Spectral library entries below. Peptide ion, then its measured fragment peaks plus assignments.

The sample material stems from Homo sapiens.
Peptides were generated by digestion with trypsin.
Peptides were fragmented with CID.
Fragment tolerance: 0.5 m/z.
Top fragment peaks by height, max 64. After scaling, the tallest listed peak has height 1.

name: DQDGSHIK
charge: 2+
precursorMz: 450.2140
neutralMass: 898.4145
mz: [133.08, 209.14, 226.06, 227.07, 244.01, 260.28, 297.24, 321.12, 323.24, 324.08, 328.37, 337.14, 342.08, 344.42, 345.59, 355.96, 356.79, 359.08, 377.48, 380.15, 383.97, 384.68, 385.91, 386.82, 392.91, 394.04, 397.22, 398.03, 400.29, 401.39, 403.99, 404.94, 406.96, 410.65, 411.28, 414.01, 417.69, 418.53, 419.32, 420.29, 422.59, 423.90, 427.12, 427.81, 428.56, 429.41, 431.90, 432.81, 434.04, 435.09, 440.95, 441.66, 442.32, 484.37, 499.45, 541.27, 542.29, 640.10, 656.36, 657.38, 742.47, 753.30, 754.36, 770.46]
relInt: [0.03, 0.07, 0.13, 0.11, 0.30, 0.04, 0.04, 0.03, 0.03, 0.03, 0.14, 0.05, 0.07, 0.04, 0.05, 0.05, 0.12, 0.14, 0.09, 0.03, 0.53, 0.06, 0.98, 0.06, 0.33, 0.04, 0.08, 0.04, 0.05, 0.07, 0.03, 0.04, 0.04, 0.15, 0.17, 0.04, 0.04, 0.04, 0.04, 0.08, 0.03, 0.08, 0.08, 0.06, 0.08, 0.03, 0.68, 0.74, 0.15, 0.04, 0.72, 0.54, 0.12, 0.03, 0.03, 0.28, 0.12, 0.06, 1.00, 0.27, 0.05, 0.09, 0.06, 0.05]
assignment: [null, null, "b2-H2O", null, "b2", "y2", null, null, null, null, null, null, "b3-NH3", null, null, null, null, "b3", null, "y3-NH3", null, null, null, null, "y7²⁺", null, "y3", null, null, null, null, null, null, null, null, null, null, null, null, null, null, null, null, null, null, null, null, null, null, null, "prec-H2O²⁺", null, null, null, null, "y5", "y5 13C", "b6", "y6", "y6 13C", null, "b7", null, null]
Estimated probability: 99%

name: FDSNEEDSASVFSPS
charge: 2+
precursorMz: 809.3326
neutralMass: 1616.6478
mz: [290.14, 477.28, 623.17, 680.51, 694.50, 703.92, 705.39, 709.11, 718.27, 722.20, 730.53, 731.72, 733.70, 734.91, 737.54, 741.52, 744.81, 745.65, 749.00, 757.71, 765.44, 768.31, 768.98, 772.69, 777.28, 779.07, 780.07, 782.41, 786.96, 789.83, 791.32, 792.03, 793.28, 794.36, 797.14, 797.94, 799.89, 800.69, 896.49, 902.50, 906.36, 910.02, 912.83, 924.18, 934.66, 965.49, 974.24, 979.70, 995.53, 1020.38, 1044.55, 1061.06, 1082.61, 1100.48, 1101.12, 1130.81, 1132.45, 1144.31, 1148.87, 1181.66, 1182.44, 1328.61, 1397.61, 1415.63]
relInt: [0.23, 0.23, 0.40, 0.19, 0.15, 0.17, 0.21, 0.24, 0.18, 0.23, 0.19, 0.24, 0.21, 0.19, 0.31, 0.23, 0.65, 0.27, 0.25, 0.15, 0.38, 0.17, 0.32, 0.16, 0.25, 0.26, 0.27, 0.79, 0.45, 0.30, 1.00, 0.50, 0.55, 0.26, 0.39, 0.24, 0.51, 0.34, 0.23, 0.15, 0.22, 0.17, 0.17, 0.26, 0.20, 0.22, 0.37, 0.27, 0.37, 0.17, 0.17, 0.28, 0.15, 0.32, 0.23, 0.31, 0.29, 0.26, 0.18, 0.34, 0.22, 0.58, 0.19, 0.60]
assignment: ["y3", null, "y6", null, "y7", null, "b6-NH3", null, null, "b6", null, null, null, null, null, null, null, null, null, null, null, null, null, null, null, null, null, null, null, null, null, null, null, null, null, null, "prec-H2O²⁺", null, "y9", null, "b8-H2O", null, null, null, null, null, null, null, "b9", null, null, null, "b10", null, null, null, null, null, null, "b11", null, "b12", "b13-H2O", "b13"]
Estimated probability: 99%

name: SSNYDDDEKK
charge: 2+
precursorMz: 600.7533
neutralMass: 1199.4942
mz: [250.11, 275.18, 289.05, 386.24, 404.30, 405.28, 424.12, 452.20, 456.96, 482.91, 491.04, 496.30, 505.41, 506.80, 513.86, 519.24, 520.20, 524.21, 538.63, 539.66, 547.38, 548.81, 557.41, 558.26, 560.16, 567.24, 568.48, 569.51, 574.49, 577.10, 577.83, 582.60, 583.49, 584.56, 585.61, 591.91, 592.76, 634.35, 635.31, 664.30, 682.47, 731.59, 732.37, 745.22, 749.34, 750.39, 779.35, 797.58, 891.36, 892.40, 894.50, 908.64, 909.56, 910.38, 912.39, 913.39, 926.40, 927.15, 1008.65, 1009.62, 1010.71, 1026.54, 1027.55, 1072.49]
relInt: [0.08, 0.14, 0.06, 0.06, 0.13, 0.04, 0.09, 0.04, 0.10, 0.06, 0.09, 0.04, 0.25, 0.05, 1.00, 0.19, 0.04, 0.03, 0.04, 0.06, 0.04, 0.16, 0.30, 0.06, 0.04, 0.13, 0.09, 0.04, 0.32, 0.11, 0.07, 0.24, 0.32, 0.05, 0.05, 0.93, 0.09, 0.26, 0.06, 0.04, 0.05, 0.09, 0.04, 0.04, 0.47, 0.16, 0.05, 0.05, 0.05, 0.05, 0.09, 0.04, 0.10, 0.05, 0.43, 0.17, 0.09, 0.04, 0.04, 0.13, 0.05, 0.11, 0.09, 0.04]
assignment: [null, "y2", "b3", "y3-H2O", "y3", "y3 13C", "a4", "b4", "y7²⁺", null, null, null, null, null, "y8²⁺", "y4", "y4 13C", null, null, null, null, null, "y9²⁺", null, null, "b5", null, null, null, null, null, null, null, null, null, "prec-H2O²⁺", null, "y5", "y5 13C", "b6-H2O", null, null, null, null, "y6", "y6 13C", "b7-H2O", null, null, null, null, null, null, null, "y7", "y7 13C", "b8", null, null, null, null, "y8", null, null]
Estimated probability: 99%

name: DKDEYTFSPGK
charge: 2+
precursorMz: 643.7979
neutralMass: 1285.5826
mz: [226.05, 244.16, 301.19, 359.18, 388.23, 488.23, 535.32, 536.27, 559.43, 567.94, 572.18, 575.71, 576.56, 577.48, 579.27, 581.69, 582.78, 586.47, 590.59, 591.57, 592.54, 593.29, 597.14, 599.71, 600.36, 603.01, 604.08, 606.34, 607.28, 608.31, 611.15, 611.96, 613.97, 616.21, 617.43, 619.20, 621.55, 622.33, 625.47, 626.39, 627.26, 628.90, 630.34, 631.64, 633.16, 634.61, 635.36, 636.46, 734.27, 752.40, 799.46, 800.44, 864.56, 881.50, 899.33, 900.46, 928.53, 929.64, 968.38, 969.36, 986.48, 987.44, 1043.50, 1044.55]
relInt: [0.09, 0.08, 0.25, 0.04, 0.17, 0.06, 0.10, 0.05, 0.04, 0.05, 0.04, 0.04, 0.06, 0.07, 0.04, 0.05, 0.10, 0.53, 0.26, 1.00, 0.06, 0.04, 0.04, 0.04, 0.04, 0.05, 0.12, 0.05, 0.04, 0.07, 0.12, 0.09, 0.08, 0.10, 0.16, 0.06, 0.12, 0.06, 0.26, 0.25, 0.10, 0.12, 0.07, 0.07, 0.06, 0.64, 0.46, 0.17, 0.05, 0.04, 0.34, 0.12, 0.04, 0.06, 0.09, 0.04, 0.20, 0.10, 0.05, 0.09, 0.16, 0.08, 0.56, 0.32]
assignment: ["b2-H2O", "b2", "y3", "b3", "y4", "b4", "y5", null, null, null, null, null, null, null, null, null, null, "y10²⁺", null, null, null, null, null, null, null, null, null, null, null, null, null, null, null, null, null, null, null, null, null, null, null, null, null, null, null, "prec-H2O²⁺", null, null, "b6-H2O", "b6", "y7", "y7 13C", null, "b7-H2O", "b7", "b7 13C", "y8", "y8 13C", "b8-H2O", "b8-NH3", "b8", "b8 13C", "y9", "y9 13C"]
Estimated probability: 99%